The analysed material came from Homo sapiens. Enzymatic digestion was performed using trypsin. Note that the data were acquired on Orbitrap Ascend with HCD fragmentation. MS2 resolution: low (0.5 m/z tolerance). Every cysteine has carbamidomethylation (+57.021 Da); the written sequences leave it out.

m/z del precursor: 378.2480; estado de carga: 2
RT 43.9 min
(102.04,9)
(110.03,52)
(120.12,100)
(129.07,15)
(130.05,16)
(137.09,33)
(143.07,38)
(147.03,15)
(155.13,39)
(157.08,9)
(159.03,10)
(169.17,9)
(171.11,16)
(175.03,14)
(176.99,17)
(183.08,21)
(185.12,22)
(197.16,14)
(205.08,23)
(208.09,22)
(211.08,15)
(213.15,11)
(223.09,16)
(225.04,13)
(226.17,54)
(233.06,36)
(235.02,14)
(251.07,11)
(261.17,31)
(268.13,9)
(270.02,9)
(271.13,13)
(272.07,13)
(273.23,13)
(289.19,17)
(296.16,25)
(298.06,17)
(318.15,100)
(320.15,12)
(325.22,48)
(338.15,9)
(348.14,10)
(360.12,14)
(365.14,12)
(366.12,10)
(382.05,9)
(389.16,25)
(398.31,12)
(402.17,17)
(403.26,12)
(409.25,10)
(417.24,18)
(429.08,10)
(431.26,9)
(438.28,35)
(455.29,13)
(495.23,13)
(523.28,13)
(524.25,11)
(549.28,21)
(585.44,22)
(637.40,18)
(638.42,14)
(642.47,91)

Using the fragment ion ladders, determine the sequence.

For the precursor at m/z 378.2480 in charge state 2+, the neutral mass is 754.481 Da.

y ladder, starting at 19.018 for water plus a proton, read from the C-terminus:
y(n) 155.13: +136.11 = residues left unassigned
y(n) 226.17: +71.04 = A
y(n) 325.22: +99.05 = V
y(n) 438.28: +113.06 = L/I
y(n) 585.44: +147.16 = F
y(n) 642.47: +57.03 = G
From the final y ion to the full peptide (MH+): 113.02 = L/I

b series, N-terminal residue first, counted from a proton (1.007):
b2 171.11: +170.10 = tentatively A + V, or G + L/I, order unknown
b3 318.15: +147.04 = F
b4 431.26: +113.11 = L/I
How far from the last b ion to MH+ minus water? 306.22 = residues left unassigned

Together the steps give LGFLVA{136.11}, with each open stretch written as its mass. Read L as L or I.

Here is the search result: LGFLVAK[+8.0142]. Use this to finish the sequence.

- K[+8.0142]: calculated 136.109, observed 136.11
Peptide mass: 754.483 Da (calculated).

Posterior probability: 99%
Fragment ions: 120.12 immonium F | 318.15 b3 | 642.47 y6 | 226.17 y2 | 325.22 y3 | 155.13 y1 | 143.07 a2 | 438.28 y4 | 137.09 y1-H2O | 585.44 y5 | 171.11 b2 | 431.26 b4